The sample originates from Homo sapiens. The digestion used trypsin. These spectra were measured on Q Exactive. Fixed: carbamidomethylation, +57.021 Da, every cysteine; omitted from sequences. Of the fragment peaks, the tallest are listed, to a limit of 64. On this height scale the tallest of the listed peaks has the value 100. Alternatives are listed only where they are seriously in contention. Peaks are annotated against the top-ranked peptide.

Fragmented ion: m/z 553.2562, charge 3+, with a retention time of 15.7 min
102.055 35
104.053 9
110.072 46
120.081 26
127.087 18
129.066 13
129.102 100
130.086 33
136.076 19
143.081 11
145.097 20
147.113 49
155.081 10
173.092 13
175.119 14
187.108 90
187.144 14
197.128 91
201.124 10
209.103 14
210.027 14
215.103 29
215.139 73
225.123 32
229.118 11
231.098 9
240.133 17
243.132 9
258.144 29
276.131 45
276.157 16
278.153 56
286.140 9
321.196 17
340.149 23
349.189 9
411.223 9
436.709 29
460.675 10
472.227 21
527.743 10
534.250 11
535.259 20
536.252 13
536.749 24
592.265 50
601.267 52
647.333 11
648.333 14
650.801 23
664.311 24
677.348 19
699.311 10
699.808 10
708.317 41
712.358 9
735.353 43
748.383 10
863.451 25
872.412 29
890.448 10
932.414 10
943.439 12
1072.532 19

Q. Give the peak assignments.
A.
y1 +K: 147.113
y2 +E: 276.157
y6: 664.311
y7 +A: 735.353
y8 +H: 872.412
y8^2: 436.709
y9 +A: 943.439
y9^2: 472.227
y10^2 +E: 536.749
y11^2 +E: 601.267
y12^2 +V: 650.801
y13^2 +D: 708.317
b2 +EL: 243.132
y1-H2O: 129.102
y1-NH3: 130.086
y2-H2O: 258.144
y10-H2O^2: 527.743
y11-H2O^2: 592.265
y13-H2O^2: 699.311
y13-NH3^2: 699.808
b2-H2O: 225.123
b3-H2O: 340.149
a1: 102.055
a2: 215.139
internal-AA: 143.081
internal-DV-CO: 187.108
internal-LD-CO: 201.124
internal-AH: 209.103
internal-DV: 215.103
internal-LD: 229.118
internal-TE: 231.098
imm(H): 110.072

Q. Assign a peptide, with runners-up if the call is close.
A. ELDVEEAHAASTEEK (prob. 99%)

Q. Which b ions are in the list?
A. b2.

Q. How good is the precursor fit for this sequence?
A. Theoretical m/z = 553.2566, thus error = -0.7 ppm.

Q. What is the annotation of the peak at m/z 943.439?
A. m/z 943.439 corresponds to y9, i.e. the last 9 residues (AHAASTEEK), charge 1+.

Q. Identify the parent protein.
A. m7GpppX diphosphatase (DCPS, Q96C86), residues 14 to 28.